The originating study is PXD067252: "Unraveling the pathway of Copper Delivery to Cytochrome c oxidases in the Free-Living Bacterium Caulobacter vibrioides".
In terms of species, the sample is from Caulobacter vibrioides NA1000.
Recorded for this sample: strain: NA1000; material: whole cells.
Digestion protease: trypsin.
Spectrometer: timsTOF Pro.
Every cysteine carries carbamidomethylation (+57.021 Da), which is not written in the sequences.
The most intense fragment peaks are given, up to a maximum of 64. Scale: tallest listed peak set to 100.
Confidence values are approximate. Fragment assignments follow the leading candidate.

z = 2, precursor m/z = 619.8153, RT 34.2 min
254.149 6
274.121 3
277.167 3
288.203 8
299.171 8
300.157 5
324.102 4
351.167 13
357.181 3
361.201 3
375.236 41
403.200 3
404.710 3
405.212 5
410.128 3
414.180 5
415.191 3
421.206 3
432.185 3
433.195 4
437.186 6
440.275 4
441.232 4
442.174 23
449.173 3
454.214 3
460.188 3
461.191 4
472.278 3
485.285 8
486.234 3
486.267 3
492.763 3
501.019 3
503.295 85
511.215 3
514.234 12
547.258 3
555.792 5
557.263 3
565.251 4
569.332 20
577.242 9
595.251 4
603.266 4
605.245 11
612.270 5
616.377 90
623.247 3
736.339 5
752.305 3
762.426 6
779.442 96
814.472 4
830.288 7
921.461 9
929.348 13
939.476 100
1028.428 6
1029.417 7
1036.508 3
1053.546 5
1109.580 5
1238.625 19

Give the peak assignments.
375.236 = y3 +VTR; 503.295 = y4 +Q; 616.377 = y5 +L; 779.442 = y6 +Y; 939.476 = y7 +C; 1109.580 = y9 +GL; 300.157 = b3 +EGL; 460.188 = b4 +C; 623.247 = b5 +Y; 736.339 = b6 +L; 485.285 = y4-18; 486.267 = y4-17; 762.426 = y6-17; 921.461 = y7-18; 442.174 = b4-18; 605.245 = b5-18; 595.251 = a5; 1238.625 = p; 274.121 = internal-LC; 324.102 = internal-CY; 405.212 = internal-YLQ; 437.186 = internal-LCY

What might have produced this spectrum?
EGLCYLQVTR (high, 99%)

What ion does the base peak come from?
The signal at m/z 939.476 corresponds to y7, namely the last 7 residues (CYLQVTR), charge 1+.

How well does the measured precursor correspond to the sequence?
The error is +2.9 ppm, given a calculated m/z of 619.8135.